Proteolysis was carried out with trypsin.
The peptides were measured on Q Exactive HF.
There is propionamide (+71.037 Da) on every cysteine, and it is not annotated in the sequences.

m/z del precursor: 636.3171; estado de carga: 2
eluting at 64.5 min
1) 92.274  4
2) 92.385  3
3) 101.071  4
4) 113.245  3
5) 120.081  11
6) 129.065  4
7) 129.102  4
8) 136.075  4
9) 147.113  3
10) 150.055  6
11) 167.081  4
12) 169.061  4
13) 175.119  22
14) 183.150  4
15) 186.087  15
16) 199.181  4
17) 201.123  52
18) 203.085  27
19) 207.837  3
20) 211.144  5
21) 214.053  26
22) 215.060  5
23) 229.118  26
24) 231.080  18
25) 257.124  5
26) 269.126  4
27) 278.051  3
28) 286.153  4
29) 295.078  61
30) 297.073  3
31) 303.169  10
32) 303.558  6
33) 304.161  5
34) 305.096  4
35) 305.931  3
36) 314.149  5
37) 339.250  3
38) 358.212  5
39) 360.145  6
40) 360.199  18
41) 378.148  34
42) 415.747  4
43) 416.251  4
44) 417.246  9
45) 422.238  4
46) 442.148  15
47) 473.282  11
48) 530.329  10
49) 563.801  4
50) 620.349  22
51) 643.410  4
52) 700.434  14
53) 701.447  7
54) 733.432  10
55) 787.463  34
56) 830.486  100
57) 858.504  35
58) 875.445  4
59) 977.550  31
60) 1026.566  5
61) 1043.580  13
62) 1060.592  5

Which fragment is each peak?
101.071	Q immonium
120.081	F immonium
175.119	y1
231.080	b2-CH4SO
286.153	y2-NH3
295.078	b2
358.212	int. FPI
360.199	y3
378.148	b3-CH4SO
415.747	y7++
442.148	b3
473.282	y4
620.349	y5
733.432	y6
830.486	y7
977.550	y8
1060.592	y9-CH4SO

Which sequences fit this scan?
M(ox)M(ox)FPIFLGQR
Probability correct: 0.99
Likely interfering peptide: DLGQASGLLLER, charge 2, m/z 636.35; its peaks: b2 229.118, y2 304.161, y3 417.246, y4 530.329, y5 643.410, y6 700.434, y7 787.463, y8 858.504, y10 1043.580